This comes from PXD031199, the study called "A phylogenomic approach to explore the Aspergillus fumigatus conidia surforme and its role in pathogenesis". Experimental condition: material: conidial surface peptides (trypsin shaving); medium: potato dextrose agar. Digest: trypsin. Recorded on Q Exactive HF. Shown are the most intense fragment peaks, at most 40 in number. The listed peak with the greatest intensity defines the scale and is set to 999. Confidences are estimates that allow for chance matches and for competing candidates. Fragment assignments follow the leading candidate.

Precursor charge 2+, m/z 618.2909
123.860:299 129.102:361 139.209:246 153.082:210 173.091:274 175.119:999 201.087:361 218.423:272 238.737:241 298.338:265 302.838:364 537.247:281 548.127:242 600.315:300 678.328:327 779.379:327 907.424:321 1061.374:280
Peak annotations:
175.119,y1
201.087,b2
779.379,y8
678.328,y7
907.424,y10
173.091,a2
Proposed peptide: AEQGATGGFGNAR - very likely, 90%
Modifications: none
Elemental formula: C50H78N18O19
Mass error: -1.5 ppm
Share of listed intensity explained: 44%
Backbone bonds with an ion: 5 of 12
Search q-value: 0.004
Observed mass: 1234.567 Da
Order taken from the database: A1-E2, G4-A5, G7-A12